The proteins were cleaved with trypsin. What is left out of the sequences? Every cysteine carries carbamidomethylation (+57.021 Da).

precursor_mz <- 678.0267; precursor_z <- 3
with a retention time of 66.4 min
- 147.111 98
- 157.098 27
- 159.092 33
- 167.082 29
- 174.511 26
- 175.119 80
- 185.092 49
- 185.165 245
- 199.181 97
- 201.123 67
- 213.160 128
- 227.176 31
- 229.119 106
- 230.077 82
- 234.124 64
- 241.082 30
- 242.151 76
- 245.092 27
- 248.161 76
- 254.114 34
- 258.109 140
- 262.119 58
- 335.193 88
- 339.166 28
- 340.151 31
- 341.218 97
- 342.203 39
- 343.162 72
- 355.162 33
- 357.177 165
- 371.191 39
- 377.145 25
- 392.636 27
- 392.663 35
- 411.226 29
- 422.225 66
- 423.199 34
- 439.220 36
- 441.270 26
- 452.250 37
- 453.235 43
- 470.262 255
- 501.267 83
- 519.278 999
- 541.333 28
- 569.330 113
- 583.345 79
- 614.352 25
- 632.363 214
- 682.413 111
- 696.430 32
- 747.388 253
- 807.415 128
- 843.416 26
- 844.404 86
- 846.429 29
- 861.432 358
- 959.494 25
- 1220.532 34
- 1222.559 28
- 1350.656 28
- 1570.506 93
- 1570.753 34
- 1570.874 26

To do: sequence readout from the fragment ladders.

Precursor m/z 678.0267 at 3+ works out to 2031.058 Da neutral mass.

The y series goes from the C-terminus, and its starting value is water plus a proton (19.018):
y1 147.111: +128.093 = K
y2 248.161: +101.050 = T
y3 335.193: +87.032 = S
y4 422.225: +87.032 = S
y5 519.278: +97.053 = P
y6 632.363: +113.085 = L/I
y7 747.388: +115.025 = D
y8 861.432: +114.044 = N
y? 1350.656: +489.224 = a gap, left open
Difference between MH+ and the last y ion: 681.41 = a gap, left open

b series, read from the N-terminus, starting from a proton (1.007):
b2 213.160: +212.153 = perhaps L/I + V (order unknown)
b3 341.218: +128.058 = Q
b4 470.262: +129.044 = E
b5 569.330: +99.068 = V
b6 682.413: +113.083 = L/I

Result: <212.153>QEVL<489.224>NDLPSSTK, incomplete where a mass is shown. L is written for L/I.

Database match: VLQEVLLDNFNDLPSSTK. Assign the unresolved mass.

The gap of 212.153 is VL, calculated 212.152.
The gap of 489.224 is LDNF, calculated 489.222.
Calculated mass 2031.052 Da; observed 2031.058 Da.

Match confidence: 0.99
Assigned peaks: 147.111 is y1; 248.161 is y2; 335.193 is y3; 422.225 is y4; 519.278 is y5; 632.363 is y6; 747.388 is y7; 861.432 is y8; 1350.656 is y12; 846.429 is y15^2+; 213.160 is b2; 341.218 is b3; 470.262 is b4; 569.330 is b5; 682.413 is b6; 501.267 is y5-18; 614.352 is y6-18; 843.416 is y8-18; 844.404 is y8-17; 452.250 is b4-18; 453.235 is b4-17; 185.165 is a2; 541.333 is a5; 157.098 is internal PS-28; 167.082 is internal PS-18; 185.092 is internal PS; 199.181 is internal LL-28; 201.123 is internal EV-28; 227.176 is internal LL; 229.119 is internal EV; 230.077 is internal DN; 234.124 is internal NF-28; 242.151 is internal LQ; 258.109 is internal QE; 262.119 is internal NF; 339.166 is internal QEV-18; 342.203 is internal EVL; 343.162 is internal LDN; 357.177 is internal QEV; 371.191 is internal LQE; 377.145 is internal DNF; 441.270 is internal VLLD